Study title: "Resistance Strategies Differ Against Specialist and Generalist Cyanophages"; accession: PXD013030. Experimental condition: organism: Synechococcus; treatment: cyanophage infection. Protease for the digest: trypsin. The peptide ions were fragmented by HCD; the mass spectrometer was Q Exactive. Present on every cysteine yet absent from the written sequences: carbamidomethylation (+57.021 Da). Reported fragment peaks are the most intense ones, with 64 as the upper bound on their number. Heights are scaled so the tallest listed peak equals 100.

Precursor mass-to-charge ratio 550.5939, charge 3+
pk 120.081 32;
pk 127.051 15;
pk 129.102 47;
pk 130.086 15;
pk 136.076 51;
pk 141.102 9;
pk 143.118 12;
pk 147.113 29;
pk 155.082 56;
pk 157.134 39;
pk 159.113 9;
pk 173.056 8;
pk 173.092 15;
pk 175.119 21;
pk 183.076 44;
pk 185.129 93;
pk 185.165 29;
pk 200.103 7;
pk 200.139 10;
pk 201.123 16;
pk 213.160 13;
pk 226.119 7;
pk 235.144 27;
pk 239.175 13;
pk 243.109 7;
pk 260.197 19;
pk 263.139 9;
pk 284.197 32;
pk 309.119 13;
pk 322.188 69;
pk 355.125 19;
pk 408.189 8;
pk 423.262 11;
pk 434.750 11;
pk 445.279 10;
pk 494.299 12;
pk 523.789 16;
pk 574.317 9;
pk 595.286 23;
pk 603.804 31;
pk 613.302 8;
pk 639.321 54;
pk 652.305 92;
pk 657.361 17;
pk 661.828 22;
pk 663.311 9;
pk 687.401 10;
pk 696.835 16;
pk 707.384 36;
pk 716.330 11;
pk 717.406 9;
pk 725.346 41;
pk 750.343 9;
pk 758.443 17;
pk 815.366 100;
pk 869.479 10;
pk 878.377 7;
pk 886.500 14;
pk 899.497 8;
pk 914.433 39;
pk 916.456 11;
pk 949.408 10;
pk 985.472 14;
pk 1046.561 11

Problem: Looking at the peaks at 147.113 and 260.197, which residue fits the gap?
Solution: The gap comes to 113.084. The residue that fits is leucine or isoleucine (L/I), residue mass 113.084.

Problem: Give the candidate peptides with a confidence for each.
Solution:
#1 EAGDACFNKYAYLK, very high, 99%

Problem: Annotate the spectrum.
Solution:
147.113  y1+
260.197  y2+
423.262  y3+
494.299  y4+
657.361  y5+
899.497  y7+
1046.561  y8+
523.789  y8++
603.804  y9++
639.321  y10++
696.835  y11++
725.346  y12++
129.102  y1-H2O+
130.086  y1-NH3+
595.286  y9-NH3++
183.076  b2-H2O+
355.125  b4-H2O+
173.092  a2+
120.081  Imm-F
136.076  Imm-Y